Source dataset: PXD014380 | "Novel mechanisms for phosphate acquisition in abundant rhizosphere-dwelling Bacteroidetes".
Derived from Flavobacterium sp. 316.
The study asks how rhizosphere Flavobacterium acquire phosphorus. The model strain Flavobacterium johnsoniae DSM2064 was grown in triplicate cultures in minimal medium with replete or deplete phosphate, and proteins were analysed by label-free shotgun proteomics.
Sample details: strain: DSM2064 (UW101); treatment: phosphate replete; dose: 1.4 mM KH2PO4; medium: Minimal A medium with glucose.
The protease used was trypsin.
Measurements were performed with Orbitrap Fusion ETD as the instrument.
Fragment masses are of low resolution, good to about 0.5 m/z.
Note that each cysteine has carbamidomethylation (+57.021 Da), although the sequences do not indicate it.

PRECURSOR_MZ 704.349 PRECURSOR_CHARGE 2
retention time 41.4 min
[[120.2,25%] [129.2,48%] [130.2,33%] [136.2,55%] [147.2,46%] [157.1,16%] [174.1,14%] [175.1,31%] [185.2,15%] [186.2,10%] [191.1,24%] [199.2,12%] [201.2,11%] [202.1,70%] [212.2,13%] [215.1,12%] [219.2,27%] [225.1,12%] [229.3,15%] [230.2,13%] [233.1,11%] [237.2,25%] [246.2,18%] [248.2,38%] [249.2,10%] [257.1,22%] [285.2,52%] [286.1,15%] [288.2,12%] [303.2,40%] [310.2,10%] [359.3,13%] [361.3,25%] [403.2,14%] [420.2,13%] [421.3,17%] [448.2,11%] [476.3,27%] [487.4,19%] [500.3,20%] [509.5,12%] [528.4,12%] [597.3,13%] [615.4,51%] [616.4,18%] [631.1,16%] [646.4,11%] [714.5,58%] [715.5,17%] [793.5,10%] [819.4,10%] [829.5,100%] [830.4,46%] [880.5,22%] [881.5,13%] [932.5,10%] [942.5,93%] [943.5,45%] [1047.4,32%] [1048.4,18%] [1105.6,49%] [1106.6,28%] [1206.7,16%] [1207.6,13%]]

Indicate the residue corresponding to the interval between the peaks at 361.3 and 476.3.
Taking the difference yields 115.0, in agreement with aspartate (D), residue mass 115.0.

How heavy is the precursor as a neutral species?
1406.683 Da. Working: subtract the proton mass 1.00728 from the m/z, then multiply by 2.

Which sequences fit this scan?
{"FAGDHTFGVDLTK": 0.99}

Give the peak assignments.
| m/z | ion |
|---|---|
| 147.2 | y1 |
| 361.3 | y3 |
| 476.3 | y4 |
| 880.5 | y8 |
| 509.5 | y9 2+ |
| 631.1 | y12 2+ |
| 219.2 | b2 |
| 528.4 | b5 |
| 932.5 | b9 |
| 1047.4 | b10 |
| 129.2 | y1-H2O |
| 201.2 | b2-H2O |
| 191.1 | a2 |
| 500.3 | a5 |
| 248.2 | y2 or a3 |
| 881.5 | y8 isotope |
| 1048.4 | b10 isotope |

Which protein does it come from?
Por secretion system C-terminal sorting domain-containing protein (NU08_4542, A0A444VSI7, Flavobacterium anhuiense), residues 2552 to 2564 (other genes whose proteins hold it: 1).